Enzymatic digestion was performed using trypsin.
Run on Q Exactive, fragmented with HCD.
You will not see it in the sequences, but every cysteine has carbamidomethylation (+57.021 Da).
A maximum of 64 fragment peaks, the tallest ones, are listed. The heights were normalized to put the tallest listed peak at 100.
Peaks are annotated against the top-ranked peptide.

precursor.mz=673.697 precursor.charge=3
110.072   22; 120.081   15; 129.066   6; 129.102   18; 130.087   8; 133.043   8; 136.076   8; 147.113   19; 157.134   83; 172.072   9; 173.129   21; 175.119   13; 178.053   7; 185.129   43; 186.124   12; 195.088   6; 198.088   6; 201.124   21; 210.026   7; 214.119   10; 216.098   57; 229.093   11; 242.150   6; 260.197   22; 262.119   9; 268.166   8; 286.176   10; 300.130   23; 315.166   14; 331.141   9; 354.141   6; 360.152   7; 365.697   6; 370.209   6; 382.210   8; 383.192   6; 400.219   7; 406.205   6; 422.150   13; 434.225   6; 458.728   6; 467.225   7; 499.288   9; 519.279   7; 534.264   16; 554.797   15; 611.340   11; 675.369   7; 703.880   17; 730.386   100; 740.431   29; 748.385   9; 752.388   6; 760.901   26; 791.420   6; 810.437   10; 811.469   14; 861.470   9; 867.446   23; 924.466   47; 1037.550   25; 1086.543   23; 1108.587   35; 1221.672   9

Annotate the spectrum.
110.072	imm(H)
129.066	int GA
157.134	a2
172.072	int NG
175.119	y1
185.129	b2
186.124	int NV-CO
195.088	int GH
198.088	int TN-H2O
214.119	int NV
216.098	int TN
229.093	int NGG
242.150	int GAI
268.166	b3-H2O
286.176	b3
300.130	int NGGA
315.166	int TNV
365.697	y8^2+
382.210	b4-H2O
383.192	b4-NH3
400.219	b4
406.205	y4
434.225	y9^2+
499.288	b5
519.279	y11^2+
534.264	y6
554.797	y12^2+
611.340	y13^2+
675.369	y15^2+
703.880	y16^2+
730.386	y8
752.388	y17-NH3^2+
760.901	y17^2+
810.437	y18^2+
867.446	y9
924.466	y10
1037.550	y11
1108.587	y12
1221.672	y13

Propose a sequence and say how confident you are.
AITNVNGGAIALGHPVGASGSR (99%)